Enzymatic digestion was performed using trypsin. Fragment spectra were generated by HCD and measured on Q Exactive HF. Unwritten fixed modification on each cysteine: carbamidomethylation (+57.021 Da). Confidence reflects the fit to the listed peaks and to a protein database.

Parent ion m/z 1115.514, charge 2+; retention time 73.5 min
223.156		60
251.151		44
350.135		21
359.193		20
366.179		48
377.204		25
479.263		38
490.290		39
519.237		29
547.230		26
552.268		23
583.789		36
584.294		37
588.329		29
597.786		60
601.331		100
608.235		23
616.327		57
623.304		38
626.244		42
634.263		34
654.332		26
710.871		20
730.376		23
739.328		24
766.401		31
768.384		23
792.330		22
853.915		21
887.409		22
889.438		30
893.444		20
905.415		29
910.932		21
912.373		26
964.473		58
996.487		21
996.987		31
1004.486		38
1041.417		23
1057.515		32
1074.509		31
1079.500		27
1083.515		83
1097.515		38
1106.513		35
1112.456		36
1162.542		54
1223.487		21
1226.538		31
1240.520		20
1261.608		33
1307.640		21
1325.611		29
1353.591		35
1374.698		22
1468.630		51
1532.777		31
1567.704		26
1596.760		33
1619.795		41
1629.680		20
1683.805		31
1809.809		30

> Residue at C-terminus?
R (arginine).

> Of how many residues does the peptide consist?
19 amino acid residues.

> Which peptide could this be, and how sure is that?
- FFDHSGTLVM[+15.9949]DAYEPEISR [secure, 99%]

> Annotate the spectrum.
int(DAY) at 350.135; int(SGTL) at 359.193; a4 at 519.237; b4 at 547.230; y5 at 601.331; b5 at 634.263; y6 at 730.376; b7 at 792.330; b8-H2O at 887.409; y7 at 893.444; b8 at 905.415; y16^2 at 910.932; y8 at 964.473; b9 at 1004.486; y9 at 1079.500; p-CH4SO^2 at 1083.515; p-H2O^2 at 1106.513; y10-CH4SO at 1162.542; y10 at 1226.538; y11-CH4SO at 1261.608; y11 at 1325.611; y12-CH4SO at 1374.698; y14 at 1596.760; y15-CH4SO at 1619.795; b14 at 1629.680; y15 at 1683.805

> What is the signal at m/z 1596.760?
m/z 1596.760 is identified as y14, representing the last 14 residues (GTLVMDAYEPEISR), charge 1+.

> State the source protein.
Signal peptidase complex subunit 2 (SPCS2, Q15005), residues 196 to 214.